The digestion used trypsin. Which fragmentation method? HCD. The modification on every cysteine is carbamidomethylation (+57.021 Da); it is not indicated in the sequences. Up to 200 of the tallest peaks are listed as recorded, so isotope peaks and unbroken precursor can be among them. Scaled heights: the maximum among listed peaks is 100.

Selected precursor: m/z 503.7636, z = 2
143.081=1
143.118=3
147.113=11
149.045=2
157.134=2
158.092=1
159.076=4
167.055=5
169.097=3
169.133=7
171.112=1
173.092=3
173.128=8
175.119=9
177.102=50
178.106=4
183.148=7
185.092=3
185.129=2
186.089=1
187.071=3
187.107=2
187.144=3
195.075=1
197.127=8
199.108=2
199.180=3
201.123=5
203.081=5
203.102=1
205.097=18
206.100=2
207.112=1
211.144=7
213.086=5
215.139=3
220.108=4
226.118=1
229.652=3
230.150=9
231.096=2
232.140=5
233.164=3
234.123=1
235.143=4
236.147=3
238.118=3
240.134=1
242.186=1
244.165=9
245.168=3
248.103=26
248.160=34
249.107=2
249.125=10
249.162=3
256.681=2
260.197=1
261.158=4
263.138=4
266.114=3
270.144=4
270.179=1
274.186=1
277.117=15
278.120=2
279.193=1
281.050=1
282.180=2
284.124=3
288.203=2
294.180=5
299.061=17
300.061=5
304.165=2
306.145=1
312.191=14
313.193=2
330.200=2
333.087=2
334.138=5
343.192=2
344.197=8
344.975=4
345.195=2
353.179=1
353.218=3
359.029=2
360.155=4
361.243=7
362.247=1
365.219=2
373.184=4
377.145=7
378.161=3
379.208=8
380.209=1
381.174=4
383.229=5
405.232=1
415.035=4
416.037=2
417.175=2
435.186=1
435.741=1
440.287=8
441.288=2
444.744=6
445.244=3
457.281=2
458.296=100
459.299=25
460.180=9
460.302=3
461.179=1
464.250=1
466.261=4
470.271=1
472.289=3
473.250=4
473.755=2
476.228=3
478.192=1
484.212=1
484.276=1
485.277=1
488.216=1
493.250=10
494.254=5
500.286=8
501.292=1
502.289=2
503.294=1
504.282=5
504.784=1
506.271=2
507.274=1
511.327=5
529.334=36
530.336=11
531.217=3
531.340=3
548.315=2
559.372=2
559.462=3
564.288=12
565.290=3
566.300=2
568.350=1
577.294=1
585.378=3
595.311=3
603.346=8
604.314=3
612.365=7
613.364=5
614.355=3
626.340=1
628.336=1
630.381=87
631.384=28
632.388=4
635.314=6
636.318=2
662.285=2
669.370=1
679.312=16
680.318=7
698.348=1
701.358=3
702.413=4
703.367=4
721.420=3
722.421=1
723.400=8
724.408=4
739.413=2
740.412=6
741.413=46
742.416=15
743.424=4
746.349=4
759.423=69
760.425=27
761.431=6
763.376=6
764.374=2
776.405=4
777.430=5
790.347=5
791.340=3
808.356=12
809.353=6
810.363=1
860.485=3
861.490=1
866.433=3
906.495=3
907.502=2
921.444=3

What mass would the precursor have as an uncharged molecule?
A neutral mass of 1005.513 Da follows from (m/z − 1.00728) × 2.

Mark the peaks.
147.113: y1, 248.160: y2, 361.243: y3, 458.296: y4, 229.652: y4 2+, 529.334: y5, 630.381: y6, 759.423: y7, 906.495: y8, 248.103: b2, 377.145: b3, 478.192: b4, 230.150: y2-H2O, 440.287: y4-H2O, 511.327: y5-H2O, 612.365: y6-H2O, 741.413: y7-H2O, 444.744: y8-H2O 2+, 460.180: b4-H2O, 531.217: b5-H2O, 220.108: a2, 169.097: int. AP, 173.092: int. TA, 183.148: int. PL-CO, 187.144: int. LT-CO, 197.127: int. LT-H2O, 203.102: int. ET-CO, 211.144: int. PL, 213.086: int. ET-H2O, 215.139: int. LT, 231.096: int. ET, 249.125: int. FE-CO, 270.144: int. TAP, 277.117: int. FE, 282.180: int. APL, 294.180: int. PLT-H2O, 312.191: int. PLT, 383.229: int. TAPL, 249.107: b2 13C, 249.162: y2 13C, 278.120: int. FE 13C, 313.193: int. PLT 13C, 362.247: y3 13C, 441.288: y4-H2O 13C, 445.244: y8-H2O 2+ 13C, 459.299: y4 13C, 460.302: y4 13C2, 461.179: b4-H2O 13C, 530.336: y5 13C, 531.340: y5 13C2, 613.364: y6-H2O 13C, 631.384: y6 13C, 632.388: y6 13C2, 742.416: y7-H2O 13C, 743.424: y7-H2O 13C2, 760.425: y7 13C, 761.431: y7 13C2, 907.502: y8 13C

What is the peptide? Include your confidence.
  (carb)-GFETAPLTK	confident

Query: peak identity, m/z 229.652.
The ion observed at m/z 229.652 is y4 2+. It represents the last 4 residues (PLTK), charge 2+.

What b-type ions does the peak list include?
b2, b3 and b4.

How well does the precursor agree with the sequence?
The computed m/z is 503.7638; the error is therefore -0.5 ppm.

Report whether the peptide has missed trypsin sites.
Missed sites: 0.